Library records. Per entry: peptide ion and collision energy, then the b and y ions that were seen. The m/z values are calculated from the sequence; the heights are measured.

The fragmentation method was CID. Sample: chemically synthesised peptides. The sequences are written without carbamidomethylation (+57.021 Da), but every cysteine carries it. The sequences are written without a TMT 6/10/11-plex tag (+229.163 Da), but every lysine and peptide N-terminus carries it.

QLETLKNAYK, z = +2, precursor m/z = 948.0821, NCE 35
1. [1537.935 85] [y9]
2. [1519.888 66] [b9]
3. [1424.851 24] [y8]
4. [1356.825 41] [b8]
5. [1295.809 89] [y7]
6. [1285.788 5] [b7]
7. [1194.761 45] [y6]
8. [1171.745 23] [b6]
9. [1081.677 50] [y5]
10. [814.487 57] [b5]
11. [769.471 75] [y9 2+]
12. [760.448 48] [b9 2+]
13. [724.419 33] [y4]
14. [712.929 23] [y8 2+]
15. [701.403 61] [b4]
16. [678.916 42] [b8 2+]
17. [648.408 40] [y7 2+]
18. [643.398 16] [b7 2+]
19. [610.376 51] [y3]
20. [600.355 24] [b3]
21. [597.884 2] [y6 2+]
22. [541.342 18] [y5 2+]
23. [539.339 37] [y2]
24. [471.313 48] [b2]
25. [376.276 100] [y1]
26. [358.229 32] [b1]

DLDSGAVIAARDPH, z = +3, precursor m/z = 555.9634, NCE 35
1. [755.907 1] [b13 2+]
2. [707.380 100] [b12 2+]
3. [666.332 1] [y6]
4. [253.130 11] [y2]

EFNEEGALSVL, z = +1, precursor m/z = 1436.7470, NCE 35
1. [1305.652 70] [b10]
2. [1206.584 67] [b9]
3. [1119.552 100] [b8]
4. [1006.468 78] [b7]
5. [935.431 25] [b6]
6. [878.409 35] [b5]
7. [749.367 20] [b4]
8. [620.324 9] [b3]
9. [506.281 4] [b2]

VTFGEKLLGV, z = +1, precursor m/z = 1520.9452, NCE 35
1. [1403.866 39] [b9]
2. [1346.845 100] [b8]
3. [1233.761 84] [b7]
4. [1192.714 28] [y9]
5. [1120.677 55] [b6]
6. [1091.666 11] [y8]
7. [944.598 9] [y7]
8. [887.576 3] [y6]
9. [763.419 9] [b5]
10. [758.534 10] [y5]
11. [634.376 3] [b4]
12. [577.355 2] [b3]

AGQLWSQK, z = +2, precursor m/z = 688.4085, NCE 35
1. [1075.610 42] [y7]
2. [1018.588 31] [y6]
3. [1000.541 27] [b7]
4. [890.530 50] [y5]
5. [872.483 27] [b6]
6. [785.451 53] [b5]
7. [777.446 100] [y4]
8. [599.371 82] [b4]
9. [591.366 98] [y3]
10. [538.309 1] [y7 2+]
11. [504.334 26] [y2]
12. [486.287 83] [b3]
13. [445.768 2] [y5 2+]
14. [376.276 54] [y1]
15. [358.229 17] [b2]
16. [301.207 20] [b1]

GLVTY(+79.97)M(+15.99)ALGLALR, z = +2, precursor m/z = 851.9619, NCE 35
1. [1528.805 27] [b12]
2. [1416.732 20] [y12]
3. [1415.721 26] [b11]
4. [1344.684 33] [b10]
5. [1303.648 60] [y11]
6. [1231.599 24] [b9]
7. [1204.580 74] [y10]
8. [1174.578 58] [b8]
9. [1103.532 17] [y9]
10. [1061.494 31] [b7]
11. [990.457 12] [b6]
12. [860.502 10] [y8]
13. [843.422 90] [b5]
14. [713.467 27] [y7]
15. [708.870 5] [y12 2+]
16. [652.328 4] [y11 2+]
17. [642.430 40] [y6]
18. [600.392 23] [b4]
19. [529.346 93] [y5]
20. [499.344 100] [b3]
21. [472.324 29] [y4]
22. [400.276 87] [b2]
23. [359.240 34] [y3]
24. [288.203 17] [y2]
25. [287.192 32] [b1]

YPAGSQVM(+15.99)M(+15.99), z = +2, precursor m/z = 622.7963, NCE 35
1. [1079.539 43] [b8]
2. [932.504 100] [b7]
3. [852.359 57] [y8]
4. [833.435 38] [b6]
5. [755.306 1] [y7]
6. [705.377 11] [b5]
7. [684.269 13] [y6]
8. [561.323 18] [b3]
9. [540.216 51] [y4]
10. [490.286 2] [b2]
11. [412.157 25] [y3]
12. [393.234 55] [b1]
13. [313.089 53] [y2]